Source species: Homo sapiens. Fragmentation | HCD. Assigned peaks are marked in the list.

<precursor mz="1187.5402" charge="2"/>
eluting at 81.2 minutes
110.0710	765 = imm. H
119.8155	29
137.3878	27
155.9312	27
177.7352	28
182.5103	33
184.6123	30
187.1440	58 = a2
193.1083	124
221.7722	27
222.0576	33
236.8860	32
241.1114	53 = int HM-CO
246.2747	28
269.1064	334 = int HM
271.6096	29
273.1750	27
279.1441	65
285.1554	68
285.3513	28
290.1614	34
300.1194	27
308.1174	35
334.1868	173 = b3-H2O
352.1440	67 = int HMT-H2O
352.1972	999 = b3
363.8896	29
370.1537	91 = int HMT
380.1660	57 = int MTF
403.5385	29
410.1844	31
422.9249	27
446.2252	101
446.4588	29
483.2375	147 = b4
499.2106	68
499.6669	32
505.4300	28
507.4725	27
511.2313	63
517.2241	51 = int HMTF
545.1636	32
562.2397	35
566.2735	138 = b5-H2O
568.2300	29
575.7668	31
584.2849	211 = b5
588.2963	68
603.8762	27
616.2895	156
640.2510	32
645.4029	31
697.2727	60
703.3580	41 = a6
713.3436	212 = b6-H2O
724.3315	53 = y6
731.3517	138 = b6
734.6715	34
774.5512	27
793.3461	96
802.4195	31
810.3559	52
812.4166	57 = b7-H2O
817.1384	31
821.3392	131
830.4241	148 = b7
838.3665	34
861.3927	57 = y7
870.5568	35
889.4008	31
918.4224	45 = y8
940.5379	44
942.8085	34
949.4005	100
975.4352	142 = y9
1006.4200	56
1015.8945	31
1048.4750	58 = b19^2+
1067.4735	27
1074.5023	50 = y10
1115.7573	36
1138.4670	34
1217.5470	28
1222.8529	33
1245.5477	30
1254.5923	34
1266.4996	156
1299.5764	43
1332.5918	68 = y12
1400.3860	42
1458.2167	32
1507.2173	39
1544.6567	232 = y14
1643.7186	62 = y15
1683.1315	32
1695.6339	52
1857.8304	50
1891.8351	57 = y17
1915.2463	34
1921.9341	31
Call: TIHMTFVPDEEVGGHQGMELF, probability 0.99
Modifications: none
Calculated mass: 2373.0770 Da
Mass error: -4.7 ppm
Backbone bonds with an ion: 12 of 20
Taxon: Homo sapiens
Observed mass: 2373.066 Da
Order not shown by the fragments: T1-H3, P8-D9, Q16-E19, L20-F21